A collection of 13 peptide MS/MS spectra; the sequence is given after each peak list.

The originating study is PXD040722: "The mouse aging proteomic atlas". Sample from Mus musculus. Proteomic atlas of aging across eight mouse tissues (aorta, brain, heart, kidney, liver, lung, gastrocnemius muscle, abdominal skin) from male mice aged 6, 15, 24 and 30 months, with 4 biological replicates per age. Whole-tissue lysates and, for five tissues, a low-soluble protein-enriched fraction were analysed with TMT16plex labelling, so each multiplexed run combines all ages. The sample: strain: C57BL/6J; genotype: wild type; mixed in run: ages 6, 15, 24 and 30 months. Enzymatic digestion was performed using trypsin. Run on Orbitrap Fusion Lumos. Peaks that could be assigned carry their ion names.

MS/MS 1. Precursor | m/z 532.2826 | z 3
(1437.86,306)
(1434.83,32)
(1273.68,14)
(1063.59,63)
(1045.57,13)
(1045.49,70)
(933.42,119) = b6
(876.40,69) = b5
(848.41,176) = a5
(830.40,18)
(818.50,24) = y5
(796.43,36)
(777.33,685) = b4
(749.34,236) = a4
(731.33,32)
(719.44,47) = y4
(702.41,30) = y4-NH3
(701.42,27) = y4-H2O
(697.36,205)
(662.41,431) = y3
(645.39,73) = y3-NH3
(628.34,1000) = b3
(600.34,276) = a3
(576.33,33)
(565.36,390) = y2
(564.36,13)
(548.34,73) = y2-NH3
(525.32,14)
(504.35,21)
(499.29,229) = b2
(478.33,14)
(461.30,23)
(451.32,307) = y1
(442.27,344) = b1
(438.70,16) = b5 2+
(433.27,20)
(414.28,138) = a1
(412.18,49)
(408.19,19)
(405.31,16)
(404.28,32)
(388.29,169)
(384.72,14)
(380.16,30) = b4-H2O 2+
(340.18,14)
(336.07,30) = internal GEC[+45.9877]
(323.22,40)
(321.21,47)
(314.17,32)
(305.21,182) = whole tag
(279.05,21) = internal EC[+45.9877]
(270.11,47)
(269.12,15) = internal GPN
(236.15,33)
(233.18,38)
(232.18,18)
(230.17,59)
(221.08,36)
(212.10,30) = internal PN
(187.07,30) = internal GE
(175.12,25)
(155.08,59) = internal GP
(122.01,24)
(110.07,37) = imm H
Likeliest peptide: [+304.2071]-HGEC[+45.9877]VGPNK[+304.2071]
Probability: 90%
From protein: Nephronectin (Npnt, Q91V88)

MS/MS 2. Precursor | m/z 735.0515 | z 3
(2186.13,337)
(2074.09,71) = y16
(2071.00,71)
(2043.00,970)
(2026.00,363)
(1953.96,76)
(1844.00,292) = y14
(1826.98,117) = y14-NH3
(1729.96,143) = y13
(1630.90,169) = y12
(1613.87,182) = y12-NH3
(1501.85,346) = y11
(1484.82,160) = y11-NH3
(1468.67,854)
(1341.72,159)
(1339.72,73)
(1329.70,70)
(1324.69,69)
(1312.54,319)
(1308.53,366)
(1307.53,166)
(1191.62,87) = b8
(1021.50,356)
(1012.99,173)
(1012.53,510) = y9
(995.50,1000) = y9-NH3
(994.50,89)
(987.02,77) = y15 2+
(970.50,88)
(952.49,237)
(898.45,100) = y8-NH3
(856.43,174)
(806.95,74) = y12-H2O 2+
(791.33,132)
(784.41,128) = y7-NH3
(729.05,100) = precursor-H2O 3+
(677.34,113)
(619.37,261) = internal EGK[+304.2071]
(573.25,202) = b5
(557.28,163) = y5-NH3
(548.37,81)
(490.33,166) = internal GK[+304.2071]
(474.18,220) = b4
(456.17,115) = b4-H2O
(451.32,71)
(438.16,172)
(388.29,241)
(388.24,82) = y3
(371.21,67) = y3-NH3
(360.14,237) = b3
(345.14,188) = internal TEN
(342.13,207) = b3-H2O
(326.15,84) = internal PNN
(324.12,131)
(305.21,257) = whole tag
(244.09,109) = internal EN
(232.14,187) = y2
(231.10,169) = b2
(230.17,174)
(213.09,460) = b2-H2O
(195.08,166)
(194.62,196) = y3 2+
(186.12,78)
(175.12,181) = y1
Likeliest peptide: [+42.0106]-STENVEGK[+304.2071]PNNLGERGR
Probability: 99%
Molecular formula: C84[13C]7H152N28[15N]2O33; Bond coverage: 10 of 16

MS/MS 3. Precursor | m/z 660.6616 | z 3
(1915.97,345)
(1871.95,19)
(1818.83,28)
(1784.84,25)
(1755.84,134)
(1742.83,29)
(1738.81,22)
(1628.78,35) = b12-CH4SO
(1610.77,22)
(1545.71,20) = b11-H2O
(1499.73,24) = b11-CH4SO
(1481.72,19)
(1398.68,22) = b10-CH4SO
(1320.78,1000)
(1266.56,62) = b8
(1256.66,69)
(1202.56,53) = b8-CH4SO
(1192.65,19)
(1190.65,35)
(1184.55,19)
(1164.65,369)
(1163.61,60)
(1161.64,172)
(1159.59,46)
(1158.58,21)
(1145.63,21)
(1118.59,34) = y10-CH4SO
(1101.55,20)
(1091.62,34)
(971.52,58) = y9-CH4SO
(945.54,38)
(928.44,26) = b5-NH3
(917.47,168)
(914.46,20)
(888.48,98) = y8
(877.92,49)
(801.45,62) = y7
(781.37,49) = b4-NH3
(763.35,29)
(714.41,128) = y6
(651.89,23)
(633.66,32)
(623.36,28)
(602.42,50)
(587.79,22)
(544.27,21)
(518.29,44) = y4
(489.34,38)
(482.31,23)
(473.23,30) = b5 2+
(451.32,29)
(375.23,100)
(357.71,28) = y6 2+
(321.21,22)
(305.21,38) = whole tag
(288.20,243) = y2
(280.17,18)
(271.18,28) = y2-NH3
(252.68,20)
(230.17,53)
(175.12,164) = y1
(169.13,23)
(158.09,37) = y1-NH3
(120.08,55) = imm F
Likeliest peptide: [+304.2071]-RC[+45.9877]STFM[+15.9949]SSPVTELR
Probability: 90%
From protein: Oxygen-dependent coproporphyrinogen-III oxidase, mitochondrial (Cpox, P36552)

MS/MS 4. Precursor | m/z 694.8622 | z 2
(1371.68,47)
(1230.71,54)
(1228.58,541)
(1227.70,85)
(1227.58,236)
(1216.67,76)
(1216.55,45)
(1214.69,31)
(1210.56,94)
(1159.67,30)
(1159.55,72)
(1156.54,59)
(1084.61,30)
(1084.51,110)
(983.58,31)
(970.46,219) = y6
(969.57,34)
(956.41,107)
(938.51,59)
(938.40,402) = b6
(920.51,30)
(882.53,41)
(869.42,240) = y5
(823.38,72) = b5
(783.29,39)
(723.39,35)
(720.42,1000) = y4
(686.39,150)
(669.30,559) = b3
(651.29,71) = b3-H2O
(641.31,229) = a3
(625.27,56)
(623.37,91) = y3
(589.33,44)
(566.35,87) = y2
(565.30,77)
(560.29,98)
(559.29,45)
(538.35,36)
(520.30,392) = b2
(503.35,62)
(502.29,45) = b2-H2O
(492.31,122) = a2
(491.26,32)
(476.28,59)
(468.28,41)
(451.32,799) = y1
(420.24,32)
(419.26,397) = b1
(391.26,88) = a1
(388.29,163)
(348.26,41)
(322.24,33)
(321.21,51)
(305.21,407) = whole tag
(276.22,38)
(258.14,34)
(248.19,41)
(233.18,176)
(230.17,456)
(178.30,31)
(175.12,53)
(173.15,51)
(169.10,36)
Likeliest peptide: [+304.2071]-NTC[+45.9877]PGDK[+304.2071]
Probability: 90%
From protein: Serine hydroxymethyltransferase, cytosolic (Shmt1, P50431)

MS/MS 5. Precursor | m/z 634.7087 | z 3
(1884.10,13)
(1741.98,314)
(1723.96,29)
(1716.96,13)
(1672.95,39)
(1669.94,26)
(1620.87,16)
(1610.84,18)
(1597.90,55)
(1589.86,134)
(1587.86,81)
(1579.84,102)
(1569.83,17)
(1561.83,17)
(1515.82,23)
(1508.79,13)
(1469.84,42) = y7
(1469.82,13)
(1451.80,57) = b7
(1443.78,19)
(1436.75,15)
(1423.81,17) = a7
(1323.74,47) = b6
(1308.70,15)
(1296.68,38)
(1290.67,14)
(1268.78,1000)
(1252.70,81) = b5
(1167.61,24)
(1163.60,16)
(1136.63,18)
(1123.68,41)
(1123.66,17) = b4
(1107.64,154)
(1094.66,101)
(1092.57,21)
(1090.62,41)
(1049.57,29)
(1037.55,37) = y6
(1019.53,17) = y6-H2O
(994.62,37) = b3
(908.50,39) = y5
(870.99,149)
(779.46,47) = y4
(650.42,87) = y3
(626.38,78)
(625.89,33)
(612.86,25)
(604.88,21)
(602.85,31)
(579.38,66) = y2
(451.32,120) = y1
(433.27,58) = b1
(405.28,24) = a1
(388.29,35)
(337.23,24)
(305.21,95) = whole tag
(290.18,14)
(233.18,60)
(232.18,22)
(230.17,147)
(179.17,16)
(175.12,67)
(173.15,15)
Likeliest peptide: [+304.2071]-QK[+304.2071]EEEAQK[+304.2071]
Probability: 99%
Molecular formula: C64[13C]21H143N15[15N]6O26; Bond coverage: 7 of 7; From protein: Protein FAM107B (Fam107b, Q3TGF2)

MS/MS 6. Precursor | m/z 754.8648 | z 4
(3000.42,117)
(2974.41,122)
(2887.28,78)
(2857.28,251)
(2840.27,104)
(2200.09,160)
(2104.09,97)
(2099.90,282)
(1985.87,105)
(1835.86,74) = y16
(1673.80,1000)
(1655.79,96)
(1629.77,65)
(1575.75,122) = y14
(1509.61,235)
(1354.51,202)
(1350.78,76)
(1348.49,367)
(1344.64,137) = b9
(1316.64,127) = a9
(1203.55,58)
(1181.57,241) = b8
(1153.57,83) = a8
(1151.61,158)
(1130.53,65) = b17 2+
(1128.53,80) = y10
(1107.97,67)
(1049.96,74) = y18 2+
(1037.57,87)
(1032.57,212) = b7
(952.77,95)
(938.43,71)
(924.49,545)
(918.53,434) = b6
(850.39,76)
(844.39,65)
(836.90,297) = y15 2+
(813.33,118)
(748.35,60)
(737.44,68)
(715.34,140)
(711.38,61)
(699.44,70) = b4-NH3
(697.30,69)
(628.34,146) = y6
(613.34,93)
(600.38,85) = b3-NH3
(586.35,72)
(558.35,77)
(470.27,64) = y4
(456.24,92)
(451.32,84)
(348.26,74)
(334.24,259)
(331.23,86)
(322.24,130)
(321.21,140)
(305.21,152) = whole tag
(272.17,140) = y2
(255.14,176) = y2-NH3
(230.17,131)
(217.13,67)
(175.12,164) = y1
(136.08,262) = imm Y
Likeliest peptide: [+304.2071]-RGVVSDNC[+45.9877]YPFSGREQNEASPTPR
Probability: 90%
From protein: Tubulointerstitial nephritis antigen-like (Tinagl1, Q99JR5)

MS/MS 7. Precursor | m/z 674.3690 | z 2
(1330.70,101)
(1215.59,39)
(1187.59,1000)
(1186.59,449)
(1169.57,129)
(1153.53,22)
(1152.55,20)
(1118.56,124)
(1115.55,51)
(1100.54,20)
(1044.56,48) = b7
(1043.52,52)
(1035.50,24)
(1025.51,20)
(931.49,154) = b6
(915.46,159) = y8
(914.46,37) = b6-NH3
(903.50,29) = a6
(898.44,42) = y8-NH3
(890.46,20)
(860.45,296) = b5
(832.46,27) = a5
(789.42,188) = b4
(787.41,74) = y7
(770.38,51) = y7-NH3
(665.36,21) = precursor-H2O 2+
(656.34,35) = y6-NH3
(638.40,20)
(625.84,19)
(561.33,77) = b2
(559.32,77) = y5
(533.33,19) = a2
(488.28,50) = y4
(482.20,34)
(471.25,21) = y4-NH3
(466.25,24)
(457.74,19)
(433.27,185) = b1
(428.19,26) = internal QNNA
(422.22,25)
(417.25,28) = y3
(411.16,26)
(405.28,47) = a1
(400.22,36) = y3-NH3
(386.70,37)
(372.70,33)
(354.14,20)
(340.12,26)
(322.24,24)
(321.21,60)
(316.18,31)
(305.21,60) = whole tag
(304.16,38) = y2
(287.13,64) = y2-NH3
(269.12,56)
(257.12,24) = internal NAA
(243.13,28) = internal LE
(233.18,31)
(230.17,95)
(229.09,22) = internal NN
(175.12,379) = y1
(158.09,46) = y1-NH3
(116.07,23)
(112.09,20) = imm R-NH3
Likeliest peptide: [+304.2071]-QQNNAALER
Probability: 99%
Molecular formula: C49[13C]7H95N17[15N]2O19; Bond coverage: 7 of 8; From protein: Chloride intracellular channel protein 5 (Clic5, Q8BXK9)

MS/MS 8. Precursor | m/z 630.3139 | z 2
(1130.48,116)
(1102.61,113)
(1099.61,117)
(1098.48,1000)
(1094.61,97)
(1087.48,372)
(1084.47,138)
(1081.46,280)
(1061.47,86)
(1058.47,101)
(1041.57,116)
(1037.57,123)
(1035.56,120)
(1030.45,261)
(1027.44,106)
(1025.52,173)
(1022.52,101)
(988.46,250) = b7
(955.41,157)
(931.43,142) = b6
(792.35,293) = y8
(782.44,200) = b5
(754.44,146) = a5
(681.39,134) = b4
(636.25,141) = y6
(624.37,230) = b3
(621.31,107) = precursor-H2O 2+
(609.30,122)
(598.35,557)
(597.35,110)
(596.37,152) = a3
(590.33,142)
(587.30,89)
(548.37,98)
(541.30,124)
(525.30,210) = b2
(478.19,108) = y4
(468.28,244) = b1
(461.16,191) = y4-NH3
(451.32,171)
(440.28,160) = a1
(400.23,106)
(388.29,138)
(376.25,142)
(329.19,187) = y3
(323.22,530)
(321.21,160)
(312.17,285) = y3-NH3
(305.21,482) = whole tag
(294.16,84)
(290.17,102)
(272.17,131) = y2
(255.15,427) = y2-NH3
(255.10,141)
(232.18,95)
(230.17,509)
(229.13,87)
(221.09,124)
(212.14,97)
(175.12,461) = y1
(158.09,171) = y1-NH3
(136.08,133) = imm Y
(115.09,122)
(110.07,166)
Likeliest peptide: [+304.2071]-YGVGTC[+45.9877]GPR
Probability: 90%
From protein: Serine palmitoyltransferase 1 (Sptlc1, O35704)

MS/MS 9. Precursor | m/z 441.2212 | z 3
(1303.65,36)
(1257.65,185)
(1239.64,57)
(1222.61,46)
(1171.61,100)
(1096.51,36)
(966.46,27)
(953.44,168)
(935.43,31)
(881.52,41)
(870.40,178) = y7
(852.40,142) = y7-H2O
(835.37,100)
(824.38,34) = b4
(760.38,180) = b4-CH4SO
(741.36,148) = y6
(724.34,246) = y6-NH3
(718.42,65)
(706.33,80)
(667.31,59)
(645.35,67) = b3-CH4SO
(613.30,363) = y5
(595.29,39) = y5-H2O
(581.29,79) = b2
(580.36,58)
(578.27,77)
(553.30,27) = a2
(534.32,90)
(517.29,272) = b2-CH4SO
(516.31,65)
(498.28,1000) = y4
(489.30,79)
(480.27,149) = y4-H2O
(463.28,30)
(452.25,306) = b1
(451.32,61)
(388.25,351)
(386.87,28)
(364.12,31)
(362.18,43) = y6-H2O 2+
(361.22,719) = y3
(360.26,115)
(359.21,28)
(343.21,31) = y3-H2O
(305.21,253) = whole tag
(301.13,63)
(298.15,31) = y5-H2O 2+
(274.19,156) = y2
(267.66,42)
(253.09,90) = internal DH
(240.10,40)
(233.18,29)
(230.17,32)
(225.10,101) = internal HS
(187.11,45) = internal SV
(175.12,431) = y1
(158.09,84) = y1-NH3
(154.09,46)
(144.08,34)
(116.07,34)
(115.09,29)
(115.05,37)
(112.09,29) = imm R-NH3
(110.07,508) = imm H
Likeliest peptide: [+304.2071]-M[+15.9949]EQDHSVR
Probability: 99%
Molecular formula: C47[13C]7H89N15[15N]2O19S; Bond coverage: 7 of 7; From protein: Serine/threonine-protein kinase 10 (Stk10, O55098)

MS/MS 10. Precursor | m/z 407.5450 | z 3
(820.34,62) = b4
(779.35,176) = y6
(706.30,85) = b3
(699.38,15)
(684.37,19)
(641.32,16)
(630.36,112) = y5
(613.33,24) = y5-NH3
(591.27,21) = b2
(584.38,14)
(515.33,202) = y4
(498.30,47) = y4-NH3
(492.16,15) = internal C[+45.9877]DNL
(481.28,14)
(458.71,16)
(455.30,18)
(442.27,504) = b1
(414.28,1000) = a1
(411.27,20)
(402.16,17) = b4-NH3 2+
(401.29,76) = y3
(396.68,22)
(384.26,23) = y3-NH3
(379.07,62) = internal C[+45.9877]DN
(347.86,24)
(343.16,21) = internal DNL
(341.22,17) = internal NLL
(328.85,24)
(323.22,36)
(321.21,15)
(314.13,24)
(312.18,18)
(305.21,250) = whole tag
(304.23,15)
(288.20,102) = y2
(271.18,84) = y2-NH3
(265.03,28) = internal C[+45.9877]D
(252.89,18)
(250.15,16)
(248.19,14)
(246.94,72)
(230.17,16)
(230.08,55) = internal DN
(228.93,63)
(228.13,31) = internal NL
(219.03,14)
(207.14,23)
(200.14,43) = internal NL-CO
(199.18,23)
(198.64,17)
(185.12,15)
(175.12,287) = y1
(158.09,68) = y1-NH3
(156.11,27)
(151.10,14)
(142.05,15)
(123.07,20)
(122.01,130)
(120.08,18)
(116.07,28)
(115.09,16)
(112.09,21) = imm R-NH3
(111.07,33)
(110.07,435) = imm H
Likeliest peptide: [+304.2071]-HC[+45.9877]DNLLR
Probability: 90%
From protein: Acylglycerol kinase, mitochondrial (Agk, Q9ESW4)

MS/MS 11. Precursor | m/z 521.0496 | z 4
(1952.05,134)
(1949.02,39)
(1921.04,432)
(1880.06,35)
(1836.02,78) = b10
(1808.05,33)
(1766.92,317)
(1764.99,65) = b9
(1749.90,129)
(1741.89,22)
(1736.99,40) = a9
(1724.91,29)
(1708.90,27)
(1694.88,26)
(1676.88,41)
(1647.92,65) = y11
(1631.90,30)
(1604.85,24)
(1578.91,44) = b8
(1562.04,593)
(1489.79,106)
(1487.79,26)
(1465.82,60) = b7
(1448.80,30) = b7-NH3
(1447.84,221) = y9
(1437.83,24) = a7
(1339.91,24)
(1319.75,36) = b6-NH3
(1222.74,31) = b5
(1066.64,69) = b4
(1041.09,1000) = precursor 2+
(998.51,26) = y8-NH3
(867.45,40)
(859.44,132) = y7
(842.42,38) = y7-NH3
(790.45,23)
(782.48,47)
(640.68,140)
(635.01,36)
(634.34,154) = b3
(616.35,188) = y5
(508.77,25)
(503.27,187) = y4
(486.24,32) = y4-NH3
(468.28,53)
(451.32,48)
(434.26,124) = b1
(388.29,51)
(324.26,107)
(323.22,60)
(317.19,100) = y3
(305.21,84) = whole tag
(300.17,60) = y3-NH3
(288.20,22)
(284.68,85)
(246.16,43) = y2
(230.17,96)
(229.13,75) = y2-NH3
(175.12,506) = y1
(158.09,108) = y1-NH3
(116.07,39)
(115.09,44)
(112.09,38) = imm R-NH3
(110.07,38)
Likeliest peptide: [+304.2071]-EAEK[+304.2071]RNELWAAR
Probability: 99%
Molecular formula: C79[13C]14H151N23[15N]4O26; Bond coverage: 9 of 11; From protein: Probable D-lactate dehydrogenase, mitochondrial (Ldhd, Q7TNG8)

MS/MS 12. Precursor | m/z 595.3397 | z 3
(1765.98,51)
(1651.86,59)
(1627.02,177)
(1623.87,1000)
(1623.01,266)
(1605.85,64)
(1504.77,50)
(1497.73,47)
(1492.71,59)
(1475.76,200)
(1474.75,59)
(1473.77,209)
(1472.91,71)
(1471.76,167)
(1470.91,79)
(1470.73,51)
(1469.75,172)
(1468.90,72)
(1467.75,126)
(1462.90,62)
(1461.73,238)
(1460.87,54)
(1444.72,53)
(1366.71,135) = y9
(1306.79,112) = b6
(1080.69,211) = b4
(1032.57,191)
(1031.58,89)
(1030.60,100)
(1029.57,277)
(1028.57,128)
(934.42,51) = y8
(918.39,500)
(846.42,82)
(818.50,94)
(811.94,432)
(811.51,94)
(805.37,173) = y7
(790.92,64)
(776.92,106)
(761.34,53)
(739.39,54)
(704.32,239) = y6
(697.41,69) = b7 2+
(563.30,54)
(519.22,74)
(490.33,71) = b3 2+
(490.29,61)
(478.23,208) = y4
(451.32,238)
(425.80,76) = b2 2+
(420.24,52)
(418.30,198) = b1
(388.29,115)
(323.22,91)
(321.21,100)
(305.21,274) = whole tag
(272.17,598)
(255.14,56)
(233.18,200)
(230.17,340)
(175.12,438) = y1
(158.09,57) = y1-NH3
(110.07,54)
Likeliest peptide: [+304.2071]-IK[+304.2071]ETPESSER
Probability: 99%
Molecular formula: C64[13C]14H132N16[15N]4O26; Bond coverage: 7 of 9; From protein: Protein ELYS (Ahctf1, Q8CJF7)

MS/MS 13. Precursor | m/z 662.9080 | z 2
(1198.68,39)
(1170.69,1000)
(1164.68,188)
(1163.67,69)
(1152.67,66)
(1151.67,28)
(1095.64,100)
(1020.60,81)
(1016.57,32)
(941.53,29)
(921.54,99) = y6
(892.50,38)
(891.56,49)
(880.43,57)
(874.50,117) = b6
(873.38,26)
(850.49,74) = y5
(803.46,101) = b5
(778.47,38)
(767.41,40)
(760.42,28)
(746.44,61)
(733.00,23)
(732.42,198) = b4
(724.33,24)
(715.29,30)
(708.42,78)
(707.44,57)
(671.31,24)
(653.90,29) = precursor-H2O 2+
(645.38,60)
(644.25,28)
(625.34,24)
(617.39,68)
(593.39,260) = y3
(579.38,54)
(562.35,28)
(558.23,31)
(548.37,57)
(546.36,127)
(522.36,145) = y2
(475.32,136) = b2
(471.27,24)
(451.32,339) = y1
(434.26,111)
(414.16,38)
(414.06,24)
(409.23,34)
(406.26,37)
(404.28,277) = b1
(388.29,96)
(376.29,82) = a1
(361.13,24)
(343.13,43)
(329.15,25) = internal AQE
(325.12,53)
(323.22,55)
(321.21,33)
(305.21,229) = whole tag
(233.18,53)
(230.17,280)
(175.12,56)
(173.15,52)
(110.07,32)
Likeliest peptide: [+304.2071]-VAQEAAK[+304.2071]
Probability: 90%
Molecular formula: C46[13C]14H103N11[15N]4O17; Bond coverage: 5 of 6; From protein: Rhophilin-2 (Rhpn2, Q8BWR8)